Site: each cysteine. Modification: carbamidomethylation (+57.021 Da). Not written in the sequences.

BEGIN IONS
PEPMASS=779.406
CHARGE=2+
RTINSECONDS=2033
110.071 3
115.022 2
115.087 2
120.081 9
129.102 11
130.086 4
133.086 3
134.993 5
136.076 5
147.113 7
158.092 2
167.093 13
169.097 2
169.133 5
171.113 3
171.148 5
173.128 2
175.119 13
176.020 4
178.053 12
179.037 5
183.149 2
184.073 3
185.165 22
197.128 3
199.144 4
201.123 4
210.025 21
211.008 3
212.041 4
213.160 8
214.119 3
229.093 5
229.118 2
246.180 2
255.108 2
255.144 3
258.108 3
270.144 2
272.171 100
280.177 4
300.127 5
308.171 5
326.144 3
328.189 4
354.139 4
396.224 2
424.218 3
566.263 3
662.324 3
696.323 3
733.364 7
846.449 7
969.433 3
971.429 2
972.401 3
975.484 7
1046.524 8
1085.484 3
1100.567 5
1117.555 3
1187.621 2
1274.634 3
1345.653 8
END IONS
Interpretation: IVGGNAAQ(deam)LAQFDPR 0.99
Chemical formula: C68H108N20O22
Calculated mass: 1556.7947 Da
Share of listed intensity explained: 52%
From protein: Glycerol-3-phosphate dehydrogenase [NAD(+)], cytoplasmic (GPD1, P21695)
Protein's organism: Homo sapiens
Residues the ladder does not order: I1-V2, G3-N5, Q11-D13
Labelled peaks:
Imm-F 120.08
y1-NH3 158.09
y1 175.12
a2 185.17
b2 213.16
internal VGG 214.12
internal GGN 229.09
y2-NH3 255.14
y2 272.17
internal GGNA 300.13
b5-NH3 424.22
y5 662.32
y6 733.36
y7 846.45
y8 975.48
y9 1046.52
y10 1117.56
y13 1345.65

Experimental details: Sample source (organism): Homo sapiens. The sample: run type: fraction series; material: post-mortem brain tissue; clinical group: dementia; fraction: ERLIC fraction 05. Proteins were subjected to digestion with trypsin. Fragment ions were generated by HCD.